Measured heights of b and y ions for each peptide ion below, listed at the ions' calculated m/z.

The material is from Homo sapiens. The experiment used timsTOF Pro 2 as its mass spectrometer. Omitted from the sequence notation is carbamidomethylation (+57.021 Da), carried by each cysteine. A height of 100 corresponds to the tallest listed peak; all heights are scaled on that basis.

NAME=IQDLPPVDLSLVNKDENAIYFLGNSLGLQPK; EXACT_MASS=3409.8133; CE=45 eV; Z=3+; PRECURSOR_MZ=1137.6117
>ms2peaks
m/z 242.150 | y 100 | annotation b_2+
m/z 244.166 | y 53 | annotation y_2+
m/z 357.177 | y 84 | annotation b_3+
m/z 372.224 | y 72 | annotation y_3+
m/z 470.261 | y 38 | annotation b_4+
m/z 542.330 | y 46 | annotation y_5+
m/z 655.414 | y 37 | annotation y_6+
m/z 668.867 | y 31 | annotation y_12++
m/z 742.446 | y 45 | annotation y_7+
m/z 856.489 | y 18 | annotation y_8+
m/z 878.462 | y 17 | annotation b_8+
m/z 913.510 | y 72 | annotation y_9+
m/z 981.513 | y 76 | annotation b_18++
m/z 991.546 | y 13 | annotation b_9+
m/z 1038.055 | y 41 | annotation b_19++
m/z 1078.578 | y 6 | annotation b_10+
m/z 1119.586 | y 50 | annotation b_20++
m/z 1193.120 | y 6 | annotation b_21++
m/z 1249.662 | y 21 | annotation b_22++
m/z 1324.700 | y 34 | annotation y_24++
m/z 1336.726 | y 43 | annotation y_12+
m/z 1422.761 | y 45 | annotation y_26++
m/z 1449.810 | y 42 | annotation y_13+
m/z 1471.287 | y 19 | annotation y_27++
m/z 1584.335 | y 53 | annotation b_29++
m/z 1585.343 | y 69 | annotation y_29++

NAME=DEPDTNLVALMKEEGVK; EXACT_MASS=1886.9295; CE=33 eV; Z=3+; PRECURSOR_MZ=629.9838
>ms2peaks
m/z 432.245 | y 22 | annotation y_4+
m/z 467.257 | y 24 | annotation y_8++
m/z 552.310 | y 29 | annotation y_10++
m/z 561.288 | y 100 | annotation y_5+
m/z 689.383 | y 15 | annotation y_6+
m/z 716.397 | y 36 | annotation y_13++
m/z 773.911 | y 70 | annotation y_14++
m/z 793.374 | y 30 | annotation b_14++
m/z 820.423 | y 24 | annotation y_7+
m/z 822.437 | y 49 | annotation y_15++
m/z 884.400 | y 17 | annotation b_8+
m/z 933.507 | y 17 | annotation y_8+
m/z 1004.544 | y 16 | annotation y_9+
m/z 1103.613 | y 17 | annotation y_10+
m/z 1216.697 | y 6 | annotation y_11+
m/z 1546.815 | y 28 | annotation y_14+

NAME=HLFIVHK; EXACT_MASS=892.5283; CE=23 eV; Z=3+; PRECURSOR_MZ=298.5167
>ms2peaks
m/z 251.150 | y 43 | annotation b_2+
m/z 284.172 | y 56 | annotation y_2+
m/z 383.240 | y 43 | annotation y_3+
m/z 398.219 | y 100 | annotation b_3+
m/z 496.324 | y 71 | annotation y_4+
m/z 511.303 | y 35 | annotation b_4+
m/z 643.393 | y 68 | annotation y_5+

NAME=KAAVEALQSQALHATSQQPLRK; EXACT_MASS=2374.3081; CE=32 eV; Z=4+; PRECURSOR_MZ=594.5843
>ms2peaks
m/z 257.179 | y 31 | annotation y_4++
m/z 285.666 | y 30 | annotation b_6++
m/z 303.214 | y 16 | annotation y_2+
m/z 342.208 | y 27 | annotation b_7++
m/z 370.245 | y 15 | annotation b_4+
m/z 416.298 | y 15 | annotation y_3+
m/z 479.277 | y 21 | annotation y_8++
m/z 499.287 | y 33 | annotation b_5+
m/z 513.351 | y 28 | annotation y_4+
m/z 549.301 | y 29 | annotation b_11++
m/z 570.325 | y 100 | annotation b_6+
m/z 583.325 | y 21 | annotation y_10++
m/z 639.867 | y 25 | annotation y_11++
m/z 641.409 | y 19 | annotation y_5+
m/z 674.373 | y 25 | annotation b_13++
m/z 675.386 | y 16 | annotation y_12++
m/z 683.409 | y 56 | annotation b_7+
m/z 739.415 | y 48 | annotation y_13++
m/z 760.415 | y 24 | annotation b_15++
m/z 769.468 | y 23 | annotation y_6+
m/z 782.931 | y 41 | annotation y_14++
m/z 803.931 | y 36 | annotation b_16++
m/z 811.467 | y 18 | annotation b_8+
m/z 846.961 | y 41 | annotation y_15++
m/z 856.500 | y 22 | annotation y_7+
m/z 867.960 | y 21 | annotation b_17++
m/z 898.499 | y 3 | annotation b_9+
m/z 903.503 | y 26 | annotation y_16++
m/z 931.990 | y 26 | annotation b_18++
m/z 957.548 | y 18 | annotation y_8+
m/z 1003.543 | y 39 | annotation y_18++
m/z 1026.558 | y 15 | annotation b_10+
m/z 1028.585 | y 18 | annotation y_9+
m/z 1097.595 | y 23 | annotation b_11+
m/z 1165.644 | y 15 | annotation y_10+
m/z 1278.728 | y 18 | annotation y_11+
m/z 1349.765 | y 11 | annotation y_12+

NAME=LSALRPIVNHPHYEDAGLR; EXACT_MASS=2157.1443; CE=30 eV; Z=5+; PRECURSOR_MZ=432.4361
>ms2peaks
m/z 288.203 | y 45 | annotation y_2+
m/z 345.224 | y 79 | annotation y_3+
m/z 416.262 | y 100 | annotation y_4+
m/z 480.730 | y 37 | annotation y_8++
m/z 529.257 | y 22 | annotation y_9++
m/z 531.289 | y 88 | annotation y_5+
m/z 541.346 | y 45 | annotation b_5+
m/z 638.398 | y 45 | annotation b_6+
m/z 660.331 | y 48 | annotation y_6+
m/z 823.394 | y 38 | annotation y_7+
m/z 960.453 | y 45 | annotation y_8+
m/z 964.594 | y 45 | annotation b_9+
m/z 1057.506 | y 60 | annotation y_9+
m/z 1335.764 | y 5 | annotation b_12+

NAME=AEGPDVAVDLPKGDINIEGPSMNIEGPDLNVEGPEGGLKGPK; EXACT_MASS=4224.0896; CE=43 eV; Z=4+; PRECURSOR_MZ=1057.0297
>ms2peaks
m/z 301.187 | y 94 | annotation y_3+
m/z 470.188 | y 78 | annotation b_5+
m/z 569.257 | y 71 | annotation b_6+
m/z 640.294 | y 54 | annotation b_7+
m/z 656.409 | y 75 | annotation y_7+
m/z 739.362 | y 47 | annotation b_8+
m/z 739.380 | y 42 | annotation b_15++
m/z 803.925 | y 67 | annotation y_16++
m/z 832.436 | y 51 | annotation y_17++
m/z 852.944 | y 58 | annotation b_17++
m/z 854.389 | y 50 | annotation b_9+
m/z 917.465 | y 66 | annotation b_18++
m/z 939.526 | y 41 | annotation y_10+
m/z 945.976 | y 59 | annotation b_19++
m/z 953.499 | y 84 | annotation y_19++
m/z 967.473 | y 40 | annotation b_10+
m/z 1010.521 | y 56 | annotation y_20++
m/z 1038.018 | y 50 | annotation b_21++
m/z 1068.568 | y 16 | annotation y_11+
m/z 1119.557 | y 42 | annotation y_22++
m/z 1167.637 | y 18 | annotation y_12+
m/z 1168.084 | y 100 | annotation y_23++
m/z 1196.594 | y 64 | annotation y_24++
m/z 1217.102 | y 66 | annotation b_24++
m/z 1249.642 | y 57 | annotation b_13+
m/z 1261.116 | y 84 | annotation y_25++
m/z 1374.679 | y 65 | annotation y_27++
m/z 1394.764 | y 81 | annotation y_14+

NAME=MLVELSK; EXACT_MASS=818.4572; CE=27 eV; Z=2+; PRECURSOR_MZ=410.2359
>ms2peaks
m/z 234.145 | y 100 | annotation y_2+
m/z 245.132 | y 73 | annotation b_2+
m/z 347.229 | y 54 | annotation y_3+
m/z 476.271 | y 55 | annotation y_4+
m/z 575.340 | y 80 | annotation y_5+
m/z 688.424 | y 99 | annotation y_6+

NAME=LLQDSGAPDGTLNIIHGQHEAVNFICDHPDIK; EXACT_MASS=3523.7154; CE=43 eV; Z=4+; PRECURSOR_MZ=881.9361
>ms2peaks
m/z 472.277 | y 89 | annotation y_4+
m/z 499.242 | y 68 | annotation y_8++
m/z 557.293 | y 46 | annotation b_5+
m/z 609.336 | y 35 | annotation y_5+
m/z 614.314 | y 41 | annotation b_6+
m/z 679.332 | y 16 | annotation y_11++
m/z 685.352 | y 55 | annotation b_7+
m/z 724.362 | y 46 | annotation y_6+
m/z 851.942 | y 46 | annotation b_17++
m/z 884.393 | y 47 | annotation y_7+
m/z 997.477 | y 49 | annotation y_8+
m/z 1065.513 | y 100 | annotation y_18++
m/z 1144.546 | y 43 | annotation y_9+
m/z 1258.589 | y 81 | annotation y_10+
m/z 1372.167 | y 37 | annotation y_24++
m/z 1395.711 | y 35 | annotation b_14+
m/z 1420.693 | y 9 | annotation y_25++

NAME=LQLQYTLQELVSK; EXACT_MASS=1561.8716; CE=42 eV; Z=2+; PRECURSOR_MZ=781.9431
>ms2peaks
m/z 234.145 | y 67 | annotation y_2+
m/z 242.150 | y 85 | annotation b_2+
m/z 333.213 | y 79 | annotation y_3+
m/z 355.234 | y 80 | annotation b_3+
m/z 446.297 | y 55 | annotation y_4+
m/z 483.293 | y 69 | annotation b_4+
m/z 575.340 | y 86 | annotation y_5+
m/z 646.356 | y 85 | annotation b_5+
m/z 703.398 | y 60 | annotation y_6+
m/z 747.404 | y 29 | annotation b_6+
m/z 816.483 | y 94 | annotation y_7+
m/z 860.488 | y 32 | annotation b_7+
m/z 917.530 | y 61 | annotation y_8+
m/z 1080.594 | y 96 | annotation y_9+
m/z 1117.589 | y 30 | annotation b_9+
m/z 1208.652 | y 100 | annotation y_10+
m/z 1321.736 | y 93 | annotation y_11+
m/z 1416.773 | y 8 | annotation b_12+

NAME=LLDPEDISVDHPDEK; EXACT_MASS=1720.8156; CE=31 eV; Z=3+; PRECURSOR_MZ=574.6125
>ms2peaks
m/z 276.155 | y 74 | annotation y_2+
m/z 342.202 | y 72 | annotation b_3+
m/z 391.182 | y 19 | annotation y_3+
m/z 488.235 | y 39 | annotation y_4+
m/z 520.256 | y 62 | annotation y_9++
m/z 577.770 | y 36 | annotation y_10++
m/z 625.294 | y 53 | annotation y_5+
m/z 642.291 | y 64 | annotation y_11++
m/z 683.325 | y 24 | annotation b_6+
m/z 690.818 | y 100 | annotation y_12++
m/z 740.321 | y 38 | annotation y_6+
m/z 748.331 | y 59 | annotation y_13++
m/z 804.873 | y 39 | annotation y_14++
m/z 839.389 | y 62 | annotation y_7+
m/z 926.421 | y 47 | annotation y_8+
m/z 1039.505 | y 42 | annotation y_9+
m/z 1154.532 | y 83 | annotation y_10+
m/z 1283.575 | y 27 | annotation y_11+

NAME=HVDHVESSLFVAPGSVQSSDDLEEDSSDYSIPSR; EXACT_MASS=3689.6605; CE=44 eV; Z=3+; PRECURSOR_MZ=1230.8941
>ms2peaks
m/z 359.204 | y 37 | annotation y_3+
m/z 559.320 | y 65 | annotation y_5+
m/z 576.278 | y 68 | annotation b_10++
m/z 625.812 | y 71 | annotation b_11++
m/z 661.330 | y 100 | annotation b_12++
m/z 924.442 | y 62 | annotation y_8+
m/z 1004.480 | y 48 | annotation b_9+
m/z 1039.993 | y 53 | annotation b_20++
m/z 1185.514 | y 67 | annotation y_22++
m/z 1221.033 | y 60 | annotation y_23++
m/z 1250.616 | y 15 | annotation b_11+
m/z 1321.654 | y 18 | annotation b_12+
m/z 1666.739 | y 60 | annotation b_31++

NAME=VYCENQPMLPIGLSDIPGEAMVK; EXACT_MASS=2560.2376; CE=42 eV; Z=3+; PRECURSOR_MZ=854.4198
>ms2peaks
m/z 263.139 | y 20 | annotation b_2+
m/z 366.191 | y 33 | annotation y_7++
m/z 423.170 | y 22 | annotation b_3+
m/z 448.259 | y 33 | annotation y_4+
m/z 552.212 | y 26 | annotation b_4+
m/z 577.301 | y 13 | annotation y_5+
m/z 580.305 | y 23 | annotation y_11++
m/z 608.816 | y 38 | annotation y_12++
m/z 634.323 | y 21 | annotation y_6+
m/z 666.255 | y 22 | annotation b_5+
m/z 713.884 | y 12 | annotation y_14++
m/z 731.376 | y 100 | annotation y_7+
m/z 770.426 | y 42 | annotation y_15++
m/z 794.314 | y 55 | annotation b_6+
m/z 844.460 | y 21 | annotation y_8+
m/z 884.473 | y 27 | annotation y_17++
m/z 891.367 | y 18 | annotation b_7+
m/z 948.502 | y 22 | annotation y_18++
m/z 959.487 | y 54 | annotation y_9+
m/z 1005.524 | y 19 | annotation y_19++
m/z 1022.407 | y 22 | annotation b_8+
m/z 1046.519 | y 32 | annotation y_10+
m/z 1135.491 | y 55 | annotation b_9+
m/z 1159.603 | y 17 | annotation y_11+
m/z 1216.624 | y 25 | annotation y_12+
m/z 1329.708 | y 19 | annotation y_13+
m/z 1345.628 | y 20 | annotation b_11+
m/z 1402.649 | y 25 | annotation b_12+
m/z 1426.761 | y 3 | annotation y_14+
m/z 1539.845 | y 3 | annotation y_15+

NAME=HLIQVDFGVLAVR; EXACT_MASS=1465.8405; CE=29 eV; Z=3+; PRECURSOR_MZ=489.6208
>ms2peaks
m/z 251.150 | y 33 | annotation b_2+
m/z 458.309 | y 42 | annotation y_4+
m/z 492.293 | y 36 | annotation b_4+
m/z 557.377 | y 35 | annotation y_5+
m/z 591.361 | y 32 | annotation b_5+
m/z 614.398 | y 48 | annotation y_6+
m/z 706.388 | y 100 | annotation b_6+
m/z 761.467 | y 12 | annotation y_7+
m/z 853.457 | y 41 | annotation b_7+
m/z 876.494 | y 65 | annotation y_8+
m/z 910.478 | y 30 | annotation b_8+
m/z 975.562 | y 29 | annotation y_9+
m/z 1122.631 | y 5 | annotation b_10+